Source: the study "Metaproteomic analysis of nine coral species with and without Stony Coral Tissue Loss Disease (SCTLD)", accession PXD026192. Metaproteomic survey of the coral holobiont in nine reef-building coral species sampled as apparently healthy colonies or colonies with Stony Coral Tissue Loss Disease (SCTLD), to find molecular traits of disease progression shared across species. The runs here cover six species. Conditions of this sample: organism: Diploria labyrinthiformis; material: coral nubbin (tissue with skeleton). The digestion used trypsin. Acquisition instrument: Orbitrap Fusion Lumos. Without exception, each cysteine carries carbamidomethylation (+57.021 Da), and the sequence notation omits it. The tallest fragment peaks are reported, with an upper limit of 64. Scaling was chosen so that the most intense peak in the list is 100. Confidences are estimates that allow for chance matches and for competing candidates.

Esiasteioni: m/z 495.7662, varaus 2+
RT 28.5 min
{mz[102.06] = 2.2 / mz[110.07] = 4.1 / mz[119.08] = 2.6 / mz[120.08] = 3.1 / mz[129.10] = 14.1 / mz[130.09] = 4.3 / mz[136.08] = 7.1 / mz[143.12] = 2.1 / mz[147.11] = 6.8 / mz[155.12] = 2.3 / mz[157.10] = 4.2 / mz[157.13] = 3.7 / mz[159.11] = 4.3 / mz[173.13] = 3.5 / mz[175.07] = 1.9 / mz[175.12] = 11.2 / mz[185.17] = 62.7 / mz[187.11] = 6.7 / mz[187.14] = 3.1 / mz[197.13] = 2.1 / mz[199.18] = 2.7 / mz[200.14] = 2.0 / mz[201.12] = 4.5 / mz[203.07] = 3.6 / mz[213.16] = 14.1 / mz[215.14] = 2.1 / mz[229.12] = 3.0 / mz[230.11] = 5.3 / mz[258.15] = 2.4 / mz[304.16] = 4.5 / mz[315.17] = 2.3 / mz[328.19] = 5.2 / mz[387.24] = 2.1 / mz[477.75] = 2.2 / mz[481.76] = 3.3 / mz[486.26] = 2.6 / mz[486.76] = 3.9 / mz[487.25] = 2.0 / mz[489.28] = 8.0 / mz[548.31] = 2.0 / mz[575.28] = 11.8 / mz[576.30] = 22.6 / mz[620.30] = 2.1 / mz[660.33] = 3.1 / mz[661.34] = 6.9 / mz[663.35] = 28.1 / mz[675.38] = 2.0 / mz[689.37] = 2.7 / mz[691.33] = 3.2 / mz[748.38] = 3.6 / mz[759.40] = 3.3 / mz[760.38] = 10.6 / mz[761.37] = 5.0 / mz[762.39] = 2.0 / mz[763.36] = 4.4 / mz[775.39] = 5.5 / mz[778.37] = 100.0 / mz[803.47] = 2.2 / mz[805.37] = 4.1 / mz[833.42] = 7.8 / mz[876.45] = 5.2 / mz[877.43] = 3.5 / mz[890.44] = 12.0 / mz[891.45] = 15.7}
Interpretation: IVDSSGSIGR
Assignment confidence: 0.98
Formula: C40H71N13O16; Calculated monoisotopic mass: 989.5142 Da; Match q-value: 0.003; Measured neutral mass: 989.518 Da; Order not fixed by the main ion series: I1-V2, G6-G9
Peak labels:
{mz[102.06] = 2.2 "n/a" / mz[110.07] = 4.1 "n/a" / mz[119.08] = 2.6 "n/a" / mz[120.08] = 3.1 "n/a" / mz[129.10] = 14.1 "n/a" / mz[130.09] = 4.3 "n/a" / mz[136.08] = 7.1 "n/a" / mz[143.12] = 2.1 "n/a" / mz[147.11] = 6.8 "n/a" / mz[155.12] = 2.3 "n/a" / mz[157.10] = 4.2 "n/a" / mz[157.13] = 3.7 "n/a" / mz[159.11] = 4.3 "n/a" / mz[173.13] = 3.5 "int. SI-CO" / mz[175.07] = 1.9 "int. SS" / mz[175.12] = 11.2 "y1" / mz[185.17] = 62.7 "a2" / mz[187.11] = 6.7 "n/a" / mz[187.14] = 3.1 "n/a" / mz[197.13] = 2.1 "n/a" / mz[199.18] = 2.7 "n/a" / mz[200.14] = 2.0 "n/a" / mz[201.12] = 4.5 "int. SI" / mz[203.07] = 3.6 "int. DS" / mz[213.16] = 14.1 "b2" / mz[215.14] = 2.1 "n/a" / mz[229.12] = 3.0 "n/a" / mz[230.11] = 5.3 "n/a" / mz[258.15] = 2.4 "int. GSI" / mz[304.16] = 4.5 "n/a" / mz[315.17] = 2.3 "n/a" / mz[328.19] = 5.2 "b3" / mz[387.24] = 2.1 "n/a" / mz[477.75] = 2.2 "n/a" / mz[481.76] = 3.3 "n/a" / mz[486.26] = 2.6 "n/a" / mz[486.76] = 3.9 "parent-H2O(2+)" / mz[487.25] = 2.0 "n/a" / mz[489.28] = 8.0 "y5" / mz[548.31] = 2.0 "n/a" / mz[575.28] = 11.8 "n/a" / mz[576.30] = 22.6 "n/a" / mz[620.30] = 2.1 "n/a" / mz[660.33] = 3.1 "n/a" / mz[661.34] = 6.9 "n/a" / mz[663.35] = 28.1 "y7" / mz[675.38] = 2.0 "n/a" / mz[689.37] = 2.7 "n/a" / mz[691.33] = 3.2 "n/a" / mz[748.38] = 3.6 "n/a" / mz[759.40] = 3.3 "n/a" / mz[760.38] = 10.6 "n/a" / mz[761.37] = 5.0 "n/a" / mz[762.39] = 2.0 "n/a" / mz[763.36] = 4.4 "n/a" / mz[775.39] = 5.5 "n/a" / mz[778.37] = 100.0 "y8" / mz[803.47] = 2.2 "n/a" / mz[805.37] = 4.1 "n/a" / mz[833.42] = 7.8 "n/a" / mz[876.45] = 5.2 "n/a" / mz[877.43] = 3.5 "n/a" / mz[890.44] = 12.0 "n/a" / mz[891.45] = 15.7 "n/a"}